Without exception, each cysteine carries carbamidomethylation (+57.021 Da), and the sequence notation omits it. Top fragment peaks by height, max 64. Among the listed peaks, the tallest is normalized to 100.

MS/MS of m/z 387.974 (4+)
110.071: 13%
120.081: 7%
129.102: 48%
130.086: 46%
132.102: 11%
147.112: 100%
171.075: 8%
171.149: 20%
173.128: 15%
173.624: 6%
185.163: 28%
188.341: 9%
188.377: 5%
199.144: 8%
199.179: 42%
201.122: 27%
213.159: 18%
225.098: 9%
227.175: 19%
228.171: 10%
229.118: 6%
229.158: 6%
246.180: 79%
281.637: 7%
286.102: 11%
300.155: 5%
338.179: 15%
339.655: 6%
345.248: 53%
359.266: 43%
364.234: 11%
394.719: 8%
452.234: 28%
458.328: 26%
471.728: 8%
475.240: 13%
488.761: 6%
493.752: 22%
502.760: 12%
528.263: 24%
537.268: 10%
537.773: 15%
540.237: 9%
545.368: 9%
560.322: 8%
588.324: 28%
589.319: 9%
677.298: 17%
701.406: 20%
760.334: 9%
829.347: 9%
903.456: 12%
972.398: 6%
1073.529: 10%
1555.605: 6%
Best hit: ILHSHISDTSIVVK (confidence 75%); or ILHSHISDTSVIVK (confidence 20%)
Another sequence also explains some of the peaks.
Neutral mass: 1547.867 Da
Explained peaks (best match): 110.071 imm. H | 129.102 y1-18 | 130.086 y1-17 | 147.112 y1 | 171.149 int VV-28 | 173.128 y3^2+ | 185.163 int IV-28 | 199.144 int VV | 199.179 a2 | 201.122 int IS | 213.159 int IV | 225.098 int HS | 227.175 b2 | 228.171 y2-18 | 229.158 y2-17 | 246.180 y2 | 338.179 int LHS | 345.248 y3 | 364.234 b3 | 394.719 b7^2+ | 452.234 b8^2+ | 458.328 y4 | 475.240 int LHSH | 493.752 b9-18^2+ | 502.760 b9^2+ | 537.268 b10-18^2+ | 545.368 y5 | 588.324 b5 | 701.406 b6 | 903.456 b8 | 1073.529 b10-18

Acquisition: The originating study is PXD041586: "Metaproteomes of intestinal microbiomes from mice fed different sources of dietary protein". Proteolysis was carried out with trypsin. Spectra were acquired by HCD fragmentation; the instrument was Q Exactive HF.